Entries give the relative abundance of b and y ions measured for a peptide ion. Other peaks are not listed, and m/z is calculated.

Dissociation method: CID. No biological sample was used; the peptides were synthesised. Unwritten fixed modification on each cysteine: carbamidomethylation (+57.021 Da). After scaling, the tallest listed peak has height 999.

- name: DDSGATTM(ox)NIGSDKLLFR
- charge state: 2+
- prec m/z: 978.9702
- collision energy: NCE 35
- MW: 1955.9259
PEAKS
> 322.187 53 <y2>,
> 435.271 105 <y3>,
> 548.355 105 <y4>,
> 676.450 315 <y5>,
> 705.874 79 <y12++>,
> 756.398 158 <y13++>,
> 761.838 53 <b15++>,
> 791.477 79 <y6>,
> 820.427 53 <y15++>,
> 863.943 999 <y16++>,
> 878.509 79 <y7>,
> 909.325 26 <b9>,
> 921.457 237 <y17++>,
> 935.531 579 <y8>,
> 1022.410 79 <b10>,
> 1048.615 131 <y9>,
> 1162.658 210 <y10>,
> 1281.490 53 <b13>,
> 1309.693 105 <y11>,
> 1410.741 105 <y12>,
> 1511.789 53 <y13>,
> 1522.669 53 <b15>,
> 1635.753 26 <b16>,
> 1782.821 26 <b17>

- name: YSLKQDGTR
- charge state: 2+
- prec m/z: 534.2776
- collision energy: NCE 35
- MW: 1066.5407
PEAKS
> 175.119 70 <y1>,
> 251.103 100 <b2>,
> 333.188 819 <y3>,
> 352.688 190 <y6++>,
> 364.187 20 <b3>,
> 409.230 689 <y7++>,
> 448.215 270 <y4>,
> 452.746 579 <y8++>,
> 492.282 90 <b4>,
> 576.274 999 <y5>,
> 620.340 120 <b5>,
> 704.369 569 <y6>,
> 735.367 619 <b6>,
> 792.389 10 <b7>,
> 817.453 290 <y7>,
> 893.436 40 <b8>,
> 904.485 40 <y8>

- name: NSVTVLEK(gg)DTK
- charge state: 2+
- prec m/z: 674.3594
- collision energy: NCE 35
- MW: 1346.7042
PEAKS
> 202.082 40 <b2>,
> 248.160 140 <y2>,
> 301.151 260 <b3>,
> 363.187 120 <y3>,
> 402.198 110 <b4>,
> 473.764 40 <y7++>,
> 501.267 70 <b5>,
> 524.288 60 <y8++>,
> 550.783 20 <b9++>,
> 573.822 639 <y9++>,
> 601.307 10 <b10++>,
> 605.325 310 <y4>,
> 614.351 90 <b6>,
> 617.338 450 <y10++>,
> 734.368 549 <y5>,
> 743.393 50 <b7>,
> 847.452 939 <y6>,
> 946.520 360 <y7>,
> 985.531 110 <b8>,
> 1047.568 999 <y8>,
> 1100.558 240 <b9>,
> 1146.636 230 <y9>,
> 1201.606 110 <b10>

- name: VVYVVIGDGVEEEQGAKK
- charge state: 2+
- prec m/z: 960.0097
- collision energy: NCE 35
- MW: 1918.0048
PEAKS
> 362.207 240 <b3>,
> 403.266 27 <y4>,
> 461.276 320 <b4>,
> 531.325 80 <y5>,
> 537.775 13 <y10++>,
> 560.344 266 <b5>,
> 623.799 27 <y12++>,
> 660.367 107 <y6>,
> 673.428 133 <b6>,
> 680.341 80 <y13++>,
> 729.875 93 <y14++>,
> 730.450 173 <b7>,
> 779.410 173 <y15++>,
> 789.410 213 <y7>,
> 845.477 200 <b8>,
> 860.941 400 <y16++>,
> 886.957 67 <b17++>,
> 902.498 133 <b9>,
> 910.475 80 <y17++>,
> 918.453 293 <y8>,
> 1001.567 40 <b10>,
> 1017.521 80 <y9>,
> 1074.543 826 <y10>,
> 1130.609 40 <b11>,
> 1189.570 240 <y11>,
> 1246.591 999 <y12>,
> 1259.652 40 <b12>,
> 1359.675 519 <y13>,
> 1388.694 27 <b13>,
> 1458.743 253 <y14>,
> 1516.753 13 <b14>,
> 1557.812 40 <y15>,
> 1573.774 27 <b15>,
> 1644.812 27 <b16>

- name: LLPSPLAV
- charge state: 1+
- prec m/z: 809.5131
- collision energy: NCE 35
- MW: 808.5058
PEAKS
> 399.260 210 <y4>,
> 508.313 30 <b5>,
> 583.345 999 <y6>,
> 621.397 40 <b6>,
> 692.434 220 <b7>,
> 696.429 20 <y7>